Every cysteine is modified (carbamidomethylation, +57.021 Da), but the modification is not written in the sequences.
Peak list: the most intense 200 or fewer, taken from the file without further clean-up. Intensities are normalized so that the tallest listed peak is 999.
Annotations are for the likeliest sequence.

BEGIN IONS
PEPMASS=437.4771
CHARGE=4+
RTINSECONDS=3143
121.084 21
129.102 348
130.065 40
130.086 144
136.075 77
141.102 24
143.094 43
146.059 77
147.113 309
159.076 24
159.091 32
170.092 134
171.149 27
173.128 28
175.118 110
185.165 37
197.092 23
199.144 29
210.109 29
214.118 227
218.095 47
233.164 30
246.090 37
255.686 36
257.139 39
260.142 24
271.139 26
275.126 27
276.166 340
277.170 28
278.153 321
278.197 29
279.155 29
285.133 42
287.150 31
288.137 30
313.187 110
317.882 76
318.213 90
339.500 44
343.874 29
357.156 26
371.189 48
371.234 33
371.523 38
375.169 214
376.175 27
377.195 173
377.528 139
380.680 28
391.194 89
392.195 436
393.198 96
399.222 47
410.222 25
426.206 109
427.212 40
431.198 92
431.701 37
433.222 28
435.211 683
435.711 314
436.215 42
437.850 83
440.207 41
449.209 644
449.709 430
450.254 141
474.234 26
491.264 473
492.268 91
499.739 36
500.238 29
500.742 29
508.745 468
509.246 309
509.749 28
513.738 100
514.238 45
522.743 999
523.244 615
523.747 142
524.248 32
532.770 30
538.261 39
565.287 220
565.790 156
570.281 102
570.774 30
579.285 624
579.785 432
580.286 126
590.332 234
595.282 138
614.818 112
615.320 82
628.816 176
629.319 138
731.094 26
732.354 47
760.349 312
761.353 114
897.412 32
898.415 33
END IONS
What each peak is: 129.102 is y1-H2O | 130.086 is y1-NH3 | 147.113 is y1 | 159.091 is imm. W | 171.149 is int(VV-CO) | 199.144 is int(VV) | 214.118 is int(VN) | 218.095 is int(NM-CO) | 246.090 is int(NM) | 257.139 is int(HF-CO) | 260.142 is y2-H2O | 275.126 is int(HH) | 278.153 is y2 | 279.155 is y2 iso1 | 285.133 is int(HF) | 287.150 is b2-NH3 | 313.187 is int(VVN) | 375.169 is y3-NH3 | 376.175 is y3-NH3 iso1 | 380.680 is b5++ | 392.195 is y3 | 393.198 is y3 iso1 | 433.222 is b3 | 440.207 is b6-H2O++ | 449.209 is b6++ | 449.709 is b6++ iso1 | 474.234 is y4-NH3 | 491.264 is y4 | 492.268 is y4 iso1 | 513.738 is b7-H2O++ | 514.238 is b7-H2O++ iso1 | 522.743 is b7++ | 523.244 is b7++ iso1 | 523.747 is b7++ iso2 | 524.248 is b7++ iso3 | 570.281 is b8-H2O++ | 570.774 is b8-NH3++ | 579.285 is b8++ | 579.785 is b8++ iso1 | 580.286 is b8++ iso2 | 590.332 is y5 | 628.816 is b9++ | 629.319 is b9++ iso1 | 732.354 is a5 | 760.349 is b5 | 761.353 is b5 iso1 | 897.412 is b6 | 898.415 is b6 iso1
Peptide: FREW[Trp->Kynurenin]HHFLVVNMK
Posterior probability: 85%
Modified residues: oxidation to kynurenine on W4
Molecular formula: C82H119N23O18S
Theoretical neutral mass: 1745.8824 Da
Precursor error: -1.8 ppm
Intensity explained: 62%
Bond coverage: 9 of 12
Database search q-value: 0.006
From protein: Phosphatidylethanolamine-binding protein 1 (Pebp1, P70296)
Residues: 81-93
Order not fixed by the main ion series: F1-E3, W4-H5

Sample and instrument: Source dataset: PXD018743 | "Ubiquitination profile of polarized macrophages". The origin of the sample is Mus musculus. Experimental condition: material: macrophages; treatment: interleukin-4; extract: K-ε-GG ubiquitin remnant peptide enrichment. The protein sample was treated with trypsin for digestion. Peptides were fragmented with HCD and the spectra were recorded on Q Exactive.